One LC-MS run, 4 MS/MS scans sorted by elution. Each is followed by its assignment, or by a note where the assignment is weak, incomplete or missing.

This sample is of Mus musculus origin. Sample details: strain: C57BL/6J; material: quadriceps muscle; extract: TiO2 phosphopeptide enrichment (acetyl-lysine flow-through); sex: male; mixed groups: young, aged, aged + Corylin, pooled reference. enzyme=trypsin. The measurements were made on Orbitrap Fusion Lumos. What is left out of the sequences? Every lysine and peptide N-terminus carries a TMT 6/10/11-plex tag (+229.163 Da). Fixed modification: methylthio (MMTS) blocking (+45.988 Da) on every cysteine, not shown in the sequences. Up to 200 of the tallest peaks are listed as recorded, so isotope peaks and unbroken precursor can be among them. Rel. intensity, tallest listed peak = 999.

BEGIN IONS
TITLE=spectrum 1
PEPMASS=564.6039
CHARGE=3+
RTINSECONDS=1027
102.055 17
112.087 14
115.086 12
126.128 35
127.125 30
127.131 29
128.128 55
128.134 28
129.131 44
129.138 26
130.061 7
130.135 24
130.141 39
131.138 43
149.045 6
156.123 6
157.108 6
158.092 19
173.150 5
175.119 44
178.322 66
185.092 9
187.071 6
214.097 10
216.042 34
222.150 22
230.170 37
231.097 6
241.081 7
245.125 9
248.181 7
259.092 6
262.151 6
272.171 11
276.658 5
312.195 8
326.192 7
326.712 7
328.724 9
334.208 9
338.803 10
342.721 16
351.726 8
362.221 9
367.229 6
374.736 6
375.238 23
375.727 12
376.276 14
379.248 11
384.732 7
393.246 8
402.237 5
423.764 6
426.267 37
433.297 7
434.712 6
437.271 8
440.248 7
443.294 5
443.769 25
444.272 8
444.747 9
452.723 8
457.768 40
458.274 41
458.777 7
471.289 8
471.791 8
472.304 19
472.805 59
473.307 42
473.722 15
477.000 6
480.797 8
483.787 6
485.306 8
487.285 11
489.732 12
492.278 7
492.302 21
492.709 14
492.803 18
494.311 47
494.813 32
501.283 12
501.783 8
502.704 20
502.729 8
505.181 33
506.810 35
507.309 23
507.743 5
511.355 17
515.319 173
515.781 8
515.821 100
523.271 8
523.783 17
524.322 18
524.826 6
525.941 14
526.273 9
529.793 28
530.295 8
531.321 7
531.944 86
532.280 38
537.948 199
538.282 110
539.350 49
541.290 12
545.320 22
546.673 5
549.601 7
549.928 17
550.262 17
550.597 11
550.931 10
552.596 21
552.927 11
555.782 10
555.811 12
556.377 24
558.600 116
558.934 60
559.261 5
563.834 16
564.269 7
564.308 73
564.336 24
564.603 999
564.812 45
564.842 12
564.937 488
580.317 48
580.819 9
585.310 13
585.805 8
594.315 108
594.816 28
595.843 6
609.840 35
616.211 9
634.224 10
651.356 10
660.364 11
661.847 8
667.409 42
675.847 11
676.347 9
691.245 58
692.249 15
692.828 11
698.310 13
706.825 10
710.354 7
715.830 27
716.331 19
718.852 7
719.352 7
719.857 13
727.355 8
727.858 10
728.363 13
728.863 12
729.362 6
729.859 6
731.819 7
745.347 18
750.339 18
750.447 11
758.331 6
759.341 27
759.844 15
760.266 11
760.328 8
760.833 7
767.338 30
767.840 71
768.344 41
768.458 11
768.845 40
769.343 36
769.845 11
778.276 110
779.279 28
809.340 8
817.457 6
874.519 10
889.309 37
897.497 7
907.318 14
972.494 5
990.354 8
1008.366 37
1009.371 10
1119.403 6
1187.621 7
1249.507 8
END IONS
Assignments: 175.119 -> y1 | 262.151 -> y2 | 505.181 -> y3 | 634.224 -> y4 | 691.245 -> y5 | 778.276 -> y6 | 907.318 -> y7 | 1008.366 -> y8 | 1249.507 -> y10 | 443.294 -> b2 | 222.150 -> b2++ | 556.377 -> b3 | 342.721 -> b4++ | 393.246 -> b5++ | 457.768 -> b6++ | 501.283 -> b7++ | 529.793 -> b8++ | 1187.621 -> b9 | 594.315 -> b9++ | 715.830 -> b10++ | 759.341 -> b11++ | 157.108 -> y1-H2O | 158.092 -> y1-NH3 | 245.125 -> y2-NH3 | 616.211 -> y4-H2O | 760.266 -> y6-H2O | 889.309 -> y7-H2O | 990.354 -> y8-H2O | 1119.403 -> y9-NH3 | 426.267 -> b2-NH3 | 539.350 -> b3-NH3 | 667.409 -> b4-NH3 | 334.208 -> b4-NH3++ | 768.458 -> b5-NH3 | 384.732 -> b5-NH3++ | 897.497 -> b6-NH3 | 492.278 -> b7-H2O++ | 585.310 -> b9-H2O++ | 706.825 -> b10-H2O++ | 750.339 -> b11-H2O++ | 531.944 -> p-H3PO4+++ | 558.600 -> p-H2O+++ | 564.603 -> p+++ | 187.071 -> internal-GE | 231.097 -> internal-TE | 102.055 -> imm. E | 112.087 -> imm. R-NH3 | 216.042 -> imm. Y(ph) | 230.170 -> tag ion | 126.128 -> reporter ion | 127.125 -> reporter ion | 127.131 -> reporter ion | 128.128 -> reporter ion | 128.134 -> reporter ion | 129.131 -> reporter ion | 129.138 -> reporter ion | 130.135 -> reporter ion | 130.141 -> reporter ion | 131.138 -> reporter ion | 501.783 -> b7++ isotope | 530.295 -> b8++ isotope | 532.280 -> p-H3PO4+++ isotope | 558.934 -> p-H2O+++ isotope | 564.937 -> p+++ isotope | 594.816 -> b9++ isotope | 692.249 -> y5 isotope | 716.331 -> b10++ isotope | 759.844 -> b11++ isotope | 779.279 -> y6 isotope | 1009.371 -> y8 isotope
Sequence: GRLQTESGEY[+79.9663]SR (very high)
Intensity explained: 58%
Backbone bonds with an ion: 10 of 11

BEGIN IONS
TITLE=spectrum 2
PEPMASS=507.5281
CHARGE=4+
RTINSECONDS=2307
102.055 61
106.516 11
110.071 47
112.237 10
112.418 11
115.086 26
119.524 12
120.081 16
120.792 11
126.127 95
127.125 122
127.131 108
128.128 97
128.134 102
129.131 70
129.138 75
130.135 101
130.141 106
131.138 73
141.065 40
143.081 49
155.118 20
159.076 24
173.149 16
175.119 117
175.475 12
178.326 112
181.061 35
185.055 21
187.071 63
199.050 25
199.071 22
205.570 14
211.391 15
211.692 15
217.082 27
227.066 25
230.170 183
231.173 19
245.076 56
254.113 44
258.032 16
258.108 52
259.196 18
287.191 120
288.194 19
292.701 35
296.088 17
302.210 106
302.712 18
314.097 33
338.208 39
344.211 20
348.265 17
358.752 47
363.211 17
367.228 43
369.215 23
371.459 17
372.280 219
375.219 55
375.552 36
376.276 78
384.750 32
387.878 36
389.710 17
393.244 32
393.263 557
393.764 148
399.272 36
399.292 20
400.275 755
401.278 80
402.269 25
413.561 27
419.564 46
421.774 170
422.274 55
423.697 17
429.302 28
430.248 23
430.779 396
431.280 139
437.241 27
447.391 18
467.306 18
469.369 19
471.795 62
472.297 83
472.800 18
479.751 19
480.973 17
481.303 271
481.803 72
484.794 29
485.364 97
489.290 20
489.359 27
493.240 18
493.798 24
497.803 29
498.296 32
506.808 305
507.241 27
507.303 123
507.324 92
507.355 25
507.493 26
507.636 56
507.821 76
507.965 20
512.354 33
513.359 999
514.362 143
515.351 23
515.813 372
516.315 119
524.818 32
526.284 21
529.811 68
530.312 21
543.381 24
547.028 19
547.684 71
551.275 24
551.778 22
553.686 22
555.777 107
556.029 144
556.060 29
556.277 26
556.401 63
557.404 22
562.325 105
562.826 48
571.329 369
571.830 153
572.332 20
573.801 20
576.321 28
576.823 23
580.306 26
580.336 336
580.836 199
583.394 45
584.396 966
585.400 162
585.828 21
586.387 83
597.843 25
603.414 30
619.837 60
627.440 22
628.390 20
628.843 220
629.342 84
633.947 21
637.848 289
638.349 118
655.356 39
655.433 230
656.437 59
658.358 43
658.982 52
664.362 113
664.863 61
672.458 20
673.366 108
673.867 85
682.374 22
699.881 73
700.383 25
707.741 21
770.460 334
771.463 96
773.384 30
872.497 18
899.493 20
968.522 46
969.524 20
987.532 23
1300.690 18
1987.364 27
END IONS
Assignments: 175.119 -> y1 | 603.414 -> y3 | 302.210 -> y3++ | 358.752 -> y4++ | 402.269 -> y5++ | 430.779 -> y6++ | 481.303 -> y7++ | 287.191 -> b1 | 400.275 -> b2 | 513.359 -> b3 | 584.396 -> b4 | 655.433 -> b5 | 770.460 -> b6 | 514.362 -> y2-H2O | 515.351 -> y2-NH3 | 585.400 -> y3-H2O | 586.387 -> y3-NH3 | 393.263 -> y5-H2O++ | 421.774 -> y6-H2O++ | 472.297 -> y7-H2O++ | 515.813 -> y8-H3PO4++ | 580.336 -> y9-H3PO4++ | 637.848 -> y10-H3PO4++ | 673.366 -> y11-H3PO4++ | 968.522 -> b8-H3PO4 | 259.196 -> a1 | 372.280 -> a2 | 485.364 -> a3 | 556.401 -> a4 | 627.440 -> a5 | 115.086 -> internal-AA-CO | 141.065 -> internal-TG-H2O | 143.081 -> internal-AA | 159.076 -> internal-TG | 187.071 -> internal-AD | 217.082 -> internal-DE-CO | 227.066 -> internal-DE-H2O | 245.076 -> internal-DE | 258.108 -> internal-AAD | 429.302 -> internal-AK | 102.055 -> imm. E | 230.170 -> tag ion | 126.127 -> reporter ion | 127.125 -> reporter ion | 127.131 -> reporter ion | 128.128 -> reporter ion | 128.134 -> reporter ion | 129.131 -> reporter ion | 129.138 -> reporter ion | 130.135 -> reporter ion | 130.141 -> reporter ion | 131.138 -> reporter ion | 231.173 -> tag ion isotope | 288.194 -> b1 isotope | 302.712 -> y3++ isotope | 393.764 -> y5-H2O++ isotope | 401.278 -> b2 isotope | 422.274 -> y6-H2O++ isotope | 431.280 -> y6++ isotope | 472.800 -> y7-H2O++ isotope | 481.803 -> y7++ isotope | 516.315 -> y8-H3PO4++ isotope | 557.404 -> a4 isotope | 580.836 -> y9-H3PO4++ isotope | 638.349 -> y10-H3PO4++ isotope | 656.437 -> b5 isotope | 673.867 -> y11-H3PO4++ isotope | 771.463 -> b6 isotope | 969.524 -> b8-H3PO4 isotope
Sequence: GILAADES[+79.9663]TGSIAKR (low); else GILAADESTGS[+79.9663]IAKR (very low); else GILAADEST[+79.9663]GSIAKR (very low)

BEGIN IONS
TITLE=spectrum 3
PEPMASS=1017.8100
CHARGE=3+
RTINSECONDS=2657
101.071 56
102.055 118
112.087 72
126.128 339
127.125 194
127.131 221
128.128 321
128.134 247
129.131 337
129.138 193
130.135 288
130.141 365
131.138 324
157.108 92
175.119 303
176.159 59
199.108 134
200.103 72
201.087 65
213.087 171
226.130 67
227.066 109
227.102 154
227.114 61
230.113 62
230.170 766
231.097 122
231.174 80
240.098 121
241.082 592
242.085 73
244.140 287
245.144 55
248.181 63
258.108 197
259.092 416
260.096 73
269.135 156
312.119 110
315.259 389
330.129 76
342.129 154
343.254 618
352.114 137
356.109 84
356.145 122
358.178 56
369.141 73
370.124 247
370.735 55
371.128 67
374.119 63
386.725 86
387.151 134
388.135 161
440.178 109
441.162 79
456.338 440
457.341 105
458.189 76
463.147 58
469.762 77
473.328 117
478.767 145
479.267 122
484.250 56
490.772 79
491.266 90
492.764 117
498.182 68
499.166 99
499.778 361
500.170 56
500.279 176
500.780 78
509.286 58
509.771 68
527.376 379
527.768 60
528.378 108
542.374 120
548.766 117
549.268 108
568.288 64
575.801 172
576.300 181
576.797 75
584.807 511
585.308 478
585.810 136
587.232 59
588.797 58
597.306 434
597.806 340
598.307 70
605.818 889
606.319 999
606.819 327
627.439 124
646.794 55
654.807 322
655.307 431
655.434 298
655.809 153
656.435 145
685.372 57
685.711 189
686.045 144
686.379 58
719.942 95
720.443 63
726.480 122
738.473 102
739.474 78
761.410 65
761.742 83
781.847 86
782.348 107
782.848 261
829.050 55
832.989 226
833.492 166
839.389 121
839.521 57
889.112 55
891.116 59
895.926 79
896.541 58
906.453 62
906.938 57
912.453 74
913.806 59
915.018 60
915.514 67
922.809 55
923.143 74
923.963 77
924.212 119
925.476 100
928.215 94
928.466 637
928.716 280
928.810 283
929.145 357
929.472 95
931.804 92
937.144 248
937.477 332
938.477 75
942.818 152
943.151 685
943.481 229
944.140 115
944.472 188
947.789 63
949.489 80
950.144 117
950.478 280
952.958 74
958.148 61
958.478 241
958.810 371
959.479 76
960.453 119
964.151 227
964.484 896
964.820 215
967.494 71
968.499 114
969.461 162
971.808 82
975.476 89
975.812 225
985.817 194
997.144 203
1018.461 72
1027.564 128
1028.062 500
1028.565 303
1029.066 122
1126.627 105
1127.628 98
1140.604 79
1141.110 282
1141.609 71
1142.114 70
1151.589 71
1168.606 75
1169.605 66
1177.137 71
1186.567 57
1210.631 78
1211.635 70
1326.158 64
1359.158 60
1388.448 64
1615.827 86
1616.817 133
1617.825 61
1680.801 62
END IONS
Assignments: 175.119 -> y1 | 484.250 -> y7++ | 548.766 -> y8++ | 654.807 -> y10++ | 343.254 -> b1 | 456.338 -> b2 | 527.376 -> b3 | 655.434 -> b4 | 157.108 -> y1-H2O | 244.140 -> y2-H3PO4 | 370.735 -> y6-H3PO4++ | 499.778 -> y8-H3PO4++ | 1210.631 -> y10-H3PO4 | 605.818 -> y10-H3PO4++ | 738.473 -> b5-CH4SO | 839.521 -> b6-CH4SO | 896.541 -> b7-CH4SO | 1126.627 -> b9-CH4SO | 315.259 -> a1 | 627.439 -> a4 | 312.119 -> internal-EEA-H2O | 330.129 -> internal-EEA | 342.129 -> internal-PDE | 356.109 -> internal-DEE-H2O | 374.119 -> internal-DEE | 101.071 -> imm. Q | 102.055 -> imm. E | 112.087 -> imm. R-NH3 | 230.170 -> tag ion | 126.128 -> reporter ion | 127.125 -> reporter ion | 127.131 -> reporter ion | 128.128 -> reporter ion | 128.134 -> reporter ion | 129.131 -> reporter ion | 129.138 -> reporter ion | 130.135 -> reporter ion | 130.141 -> reporter ion | 131.138 -> reporter ion | 231.174 -> tag ion isotope | 245.144 -> y2-H3PO4 isotope | 457.341 -> b2 isotope | 500.279 -> y8-H3PO4++ isotope | 500.780 -> y8-H3PO4++ 2nd isotope | 528.378 -> b3 isotope | 549.268 -> y8++ isotope | 606.319 -> y10-H3PO4++ isotope | 606.819 -> y10-H3PO4++ 2nd isotope | 655.307 -> y10++ isotope | 655.809 -> y10++ 2nd isotope | 656.435 -> b4 isotope | 739.474 -> b5-CH4SO isotope | 1127.628 -> b9-CH4SO isotope | 1211.635 -> y10-H3PO4 isotope
Sequence: ILAQM[+15.9949]TGTEYM[+15.9949]QDPDEEALRRS[+79.9663]R (high)
Intensity explained: 37%
Backbone bonds with an ion: 8 of 22

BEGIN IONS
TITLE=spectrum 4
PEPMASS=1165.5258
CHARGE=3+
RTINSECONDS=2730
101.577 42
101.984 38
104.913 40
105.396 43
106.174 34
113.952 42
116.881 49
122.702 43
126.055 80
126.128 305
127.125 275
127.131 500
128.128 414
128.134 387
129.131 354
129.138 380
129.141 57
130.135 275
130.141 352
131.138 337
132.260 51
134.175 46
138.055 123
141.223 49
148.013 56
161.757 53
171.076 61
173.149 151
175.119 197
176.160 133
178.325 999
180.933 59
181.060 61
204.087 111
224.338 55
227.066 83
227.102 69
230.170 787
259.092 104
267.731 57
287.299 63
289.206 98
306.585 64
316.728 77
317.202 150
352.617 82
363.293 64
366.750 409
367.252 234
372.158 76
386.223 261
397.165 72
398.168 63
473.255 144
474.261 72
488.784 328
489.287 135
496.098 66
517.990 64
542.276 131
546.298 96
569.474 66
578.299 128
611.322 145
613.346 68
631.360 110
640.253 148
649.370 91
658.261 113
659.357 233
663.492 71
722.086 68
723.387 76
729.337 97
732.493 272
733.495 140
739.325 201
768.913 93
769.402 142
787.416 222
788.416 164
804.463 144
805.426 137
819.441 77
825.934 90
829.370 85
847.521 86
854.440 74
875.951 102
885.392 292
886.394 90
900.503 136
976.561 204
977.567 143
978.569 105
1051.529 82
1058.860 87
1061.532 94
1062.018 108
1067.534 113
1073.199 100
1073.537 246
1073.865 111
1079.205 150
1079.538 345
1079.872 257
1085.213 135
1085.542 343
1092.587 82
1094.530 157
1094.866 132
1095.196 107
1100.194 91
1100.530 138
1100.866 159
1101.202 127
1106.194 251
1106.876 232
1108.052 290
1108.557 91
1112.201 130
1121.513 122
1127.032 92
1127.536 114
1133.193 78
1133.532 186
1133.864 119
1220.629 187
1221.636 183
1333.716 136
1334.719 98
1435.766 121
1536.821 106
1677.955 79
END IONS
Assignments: 175.119 -> y1 | 732.493 -> y4 | 366.750 -> y4++ | 847.521 -> y5 | 976.561 -> y6 | 488.784 -> y6++ | 546.298 -> y7++ | 1220.629 -> y8 | 1333.716 -> y9 | 875.951 -> y13++ | 317.202 -> b1 | 658.261 -> b4 | 885.392 -> b6 | 1062.018 -> y17-H3PO4++ | 386.223 -> b2-H3PO4 | 473.255 -> b3-H3PO4 | 640.253 -> b4-H2O | 659.357 -> b5-H3PO4 | 739.325 -> b5-H2O | 787.416 -> b6-H3PO4 | 900.503 -> b7-H3PO4 | 289.206 -> a1 | 230.170 -> tag ion | 126.128 -> reporter ion | 127.125 -> reporter ion | 127.131 -> reporter ion | 128.128 -> reporter ion | 128.134 -> reporter ion | 129.131 -> reporter ion | 129.138 -> reporter ion | 129.141 -> reporter ion | 130.135 -> reporter ion | 130.141 -> reporter ion | 131.138 -> reporter ion | 367.252 -> y4++ isotope | 474.261 -> b3-H3PO4 isotope | 489.287 -> y6++ isotope | 733.495 -> y4 isotope | 788.416 -> b6-H3PO4 isotope | 886.394 -> b6 isotope | 977.567 -> y6 isotope | 978.569 -> y6 2nd isotope | 1221.636 -> y8 isotope | 1334.719 -> y9 isotope
Sequence: SS[+79.9663]SSVQLM[+15.9949]ES[+79.9663]SESTNTTIEDEDTKVR (very low); else SS[+79.9663]SSVQLM[+15.9949]ESS[+79.9663]ESTNTTIEDEDTKVR (very low); else SS[+79.9663]SSVQLM[+15.9949]ESSES[+79.9663]TNTTIEDEDTKVR (very low); else SSS[+79.9663]SVQLM[+15.9949]ES[+79.9663]SESTNTTIEDEDTKVR (very low)